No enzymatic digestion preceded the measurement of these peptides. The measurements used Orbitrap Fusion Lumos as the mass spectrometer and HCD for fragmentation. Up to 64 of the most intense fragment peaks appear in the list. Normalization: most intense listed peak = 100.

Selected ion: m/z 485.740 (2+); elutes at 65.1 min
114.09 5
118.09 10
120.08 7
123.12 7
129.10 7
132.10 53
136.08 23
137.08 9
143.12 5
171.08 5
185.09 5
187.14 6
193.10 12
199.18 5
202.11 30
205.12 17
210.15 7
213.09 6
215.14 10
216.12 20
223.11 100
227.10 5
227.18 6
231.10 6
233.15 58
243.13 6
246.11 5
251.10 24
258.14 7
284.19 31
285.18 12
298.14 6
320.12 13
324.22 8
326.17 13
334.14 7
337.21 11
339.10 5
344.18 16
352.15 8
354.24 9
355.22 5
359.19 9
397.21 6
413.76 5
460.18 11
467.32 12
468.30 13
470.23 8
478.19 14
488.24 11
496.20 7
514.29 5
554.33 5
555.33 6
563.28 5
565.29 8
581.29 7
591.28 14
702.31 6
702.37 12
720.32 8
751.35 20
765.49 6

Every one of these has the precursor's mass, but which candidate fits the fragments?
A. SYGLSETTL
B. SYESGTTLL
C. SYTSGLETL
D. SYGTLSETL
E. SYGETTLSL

C fits best. Match counts for b and y ions: 3 for A, 2 for B, 5 for C, 3 for D and 2 for E.

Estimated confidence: 0.99
Ions assigned:
- y1-18, 114.09
- y1, 132.10
- immonium Y, 136.08
- int(ET-18), 213.09
- y2-18, 215.14
- a2, 223.11
- int(ET), 231.10
- y2, 233.15
- int(LE), 243.13
- int(TSG), 246.11
- b2, 251.10
- int(SGL), 258.14
- b3-18, 334.14
- y3-18, 344.18
- b3, 352.15
- int(TSGL), 359.19
- b5-18, 478.19
- b5, 496.20
- y5-18, 514.29
- b6-18, 591.28
- y7-18, 702.37
- b7-18, 720.32